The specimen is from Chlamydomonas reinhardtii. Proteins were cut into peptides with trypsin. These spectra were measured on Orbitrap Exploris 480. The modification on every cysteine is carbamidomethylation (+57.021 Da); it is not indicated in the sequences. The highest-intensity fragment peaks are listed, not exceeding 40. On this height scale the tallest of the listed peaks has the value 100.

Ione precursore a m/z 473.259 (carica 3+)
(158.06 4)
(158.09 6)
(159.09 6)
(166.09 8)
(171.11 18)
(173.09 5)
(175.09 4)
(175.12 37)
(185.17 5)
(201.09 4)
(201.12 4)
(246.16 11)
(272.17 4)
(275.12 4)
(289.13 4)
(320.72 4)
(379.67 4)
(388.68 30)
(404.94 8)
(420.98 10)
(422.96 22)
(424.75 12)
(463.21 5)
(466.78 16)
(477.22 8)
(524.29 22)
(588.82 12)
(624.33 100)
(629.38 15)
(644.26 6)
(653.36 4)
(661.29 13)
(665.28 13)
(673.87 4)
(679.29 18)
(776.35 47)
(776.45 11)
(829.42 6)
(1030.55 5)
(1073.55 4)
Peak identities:
624.33,y10(2+)
175.12,y1
524.29,y8(2+)
171.11,b2
466.78,y7(2+)
629.38,y5
588.82,y9(2+)
776.45,y6
158.09,y1-NH3
1030.55,y8-NH3
173.09,int AE-CO
201.09,int AE
289.13,y2-NH3
Interpretation: AVAEDRFPLLMR
Estimated probability: 99%
Elemental formula: C63H104N18O17S
Bond coverage: 7 of 11
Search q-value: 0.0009
Source protein: Aldehyde dehydrogenase domain-containing protein (CHLRE_01g033350v5, A0A2K3E6W5)
Measured neutral mass: 1416.755 Da
Order not fixed by the main ion series: A1-V2, P8-M11